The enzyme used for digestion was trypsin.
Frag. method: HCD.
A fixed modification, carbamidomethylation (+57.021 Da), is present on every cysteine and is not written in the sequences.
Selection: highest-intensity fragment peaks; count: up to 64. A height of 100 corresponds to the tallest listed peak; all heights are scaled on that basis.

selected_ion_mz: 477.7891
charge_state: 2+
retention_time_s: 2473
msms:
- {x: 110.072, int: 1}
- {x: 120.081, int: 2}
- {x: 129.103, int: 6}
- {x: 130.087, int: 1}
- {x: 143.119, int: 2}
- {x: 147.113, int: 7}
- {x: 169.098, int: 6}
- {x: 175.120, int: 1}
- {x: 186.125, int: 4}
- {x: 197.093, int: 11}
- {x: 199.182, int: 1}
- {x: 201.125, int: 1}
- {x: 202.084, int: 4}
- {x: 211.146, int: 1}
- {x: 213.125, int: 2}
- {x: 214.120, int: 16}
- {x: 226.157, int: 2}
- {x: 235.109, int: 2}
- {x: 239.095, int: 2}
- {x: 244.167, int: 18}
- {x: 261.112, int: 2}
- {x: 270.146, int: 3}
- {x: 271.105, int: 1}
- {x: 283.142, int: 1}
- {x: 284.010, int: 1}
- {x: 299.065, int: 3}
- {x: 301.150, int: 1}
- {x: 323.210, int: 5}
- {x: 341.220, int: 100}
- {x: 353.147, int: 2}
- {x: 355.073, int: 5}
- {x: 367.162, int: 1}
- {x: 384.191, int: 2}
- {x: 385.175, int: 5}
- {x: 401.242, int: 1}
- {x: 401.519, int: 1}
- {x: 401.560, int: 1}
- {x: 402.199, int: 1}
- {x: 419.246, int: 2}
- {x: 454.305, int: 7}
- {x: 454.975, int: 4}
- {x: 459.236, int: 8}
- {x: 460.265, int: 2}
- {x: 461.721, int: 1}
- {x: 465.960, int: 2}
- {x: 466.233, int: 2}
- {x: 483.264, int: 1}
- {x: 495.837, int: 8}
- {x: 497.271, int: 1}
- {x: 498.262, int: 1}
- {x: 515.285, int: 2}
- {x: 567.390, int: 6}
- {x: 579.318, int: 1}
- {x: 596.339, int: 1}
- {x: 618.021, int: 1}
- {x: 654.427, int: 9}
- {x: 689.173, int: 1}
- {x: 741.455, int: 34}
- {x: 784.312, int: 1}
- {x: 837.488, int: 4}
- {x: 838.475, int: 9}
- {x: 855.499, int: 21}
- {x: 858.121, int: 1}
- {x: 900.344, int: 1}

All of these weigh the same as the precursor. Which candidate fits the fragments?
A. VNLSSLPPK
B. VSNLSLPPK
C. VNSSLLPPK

(C)
Series b and y, matched ions: 7 for A, 7 for B and 10 for C.

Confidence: secure, 99%
Fragment ions:
- y1-18, 129.103
- y1-17, 130.087
- y1, 147.113
- a2, 186.125
- b2-17, 197.093
- int SL, 201.125
- int NS, 202.084
- int LP, 211.146
- b2, 214.120
- y2-18, 226.157
- y2, 244.167
- b3-18, 283.142
- b3, 301.150
- y3-18, 323.210
- y3, 341.220
- int SSLL, 401.242
- int NSSL, 402.199
- y8-18^2, 419.246
- y4, 454.305
- b5-18, 483.264
- y5, 567.390
- b6-18, 596.339
- y6, 654.427
- y7, 741.455
- y8-18, 837.488
- y8-17, 838.475
- y8, 855.499